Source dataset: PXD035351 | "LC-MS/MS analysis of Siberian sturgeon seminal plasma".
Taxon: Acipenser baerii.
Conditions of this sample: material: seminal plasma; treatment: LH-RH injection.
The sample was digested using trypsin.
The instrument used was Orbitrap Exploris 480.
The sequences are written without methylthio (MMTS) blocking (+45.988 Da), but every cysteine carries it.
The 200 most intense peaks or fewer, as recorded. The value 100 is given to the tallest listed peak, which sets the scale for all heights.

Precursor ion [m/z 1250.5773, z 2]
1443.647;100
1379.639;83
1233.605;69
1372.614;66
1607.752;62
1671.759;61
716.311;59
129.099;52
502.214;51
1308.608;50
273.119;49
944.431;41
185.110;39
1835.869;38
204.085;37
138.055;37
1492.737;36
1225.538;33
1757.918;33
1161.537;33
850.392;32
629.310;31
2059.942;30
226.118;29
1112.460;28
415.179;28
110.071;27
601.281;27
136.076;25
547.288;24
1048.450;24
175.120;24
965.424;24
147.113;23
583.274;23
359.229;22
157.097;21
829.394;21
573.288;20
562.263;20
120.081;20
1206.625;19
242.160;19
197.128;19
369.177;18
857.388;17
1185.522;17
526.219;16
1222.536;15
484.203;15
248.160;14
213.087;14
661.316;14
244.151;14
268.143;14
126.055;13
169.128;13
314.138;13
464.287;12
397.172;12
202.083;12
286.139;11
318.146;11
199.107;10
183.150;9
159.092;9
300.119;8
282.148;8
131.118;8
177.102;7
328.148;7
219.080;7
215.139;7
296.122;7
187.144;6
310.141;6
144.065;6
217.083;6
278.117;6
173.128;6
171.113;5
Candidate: SPTTDVDIDIAFLM(+15.99)DSSESTSPR
Posterior probability: 0.99
Alternatives: none
Calculated mass: 2499.1323 Da
Precursor mass error: +3.1 ppm
Cleavages seen: 14 of 22
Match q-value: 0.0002
Order not shown by the fragments: S1-T3, T4-D5, S16-E18, S19-P22
Peak assignments: 1443.647 [y13]; 1372.614 [y12]; 1607.752 [y15-CH4SO]; 1671.759 [y15]; 716.311 [b7]; 502.214 [b5]; 1308.608 [y12-CH4SO]; 944.431 [b9]; 1835.869 [y17-CH4SO]; 1492.737 [y14-CH4SO]; 1225.538 [y11]; 1161.537 [y11-CH4SO]; 850.392 [y8]; 1112.460 [y10]; 601.281 [b6]; 547.288 [y5]; 175.120 [y1]; 965.424 [y9]; 583.274 [b6-H2O]; 157.097 [a2]; 829.394 [b8]; 573.288 [a6]; 120.081 [imm F]; 369.177 [b4-H2O]; 484.203 [b5-H2O]; 286.139 [b3]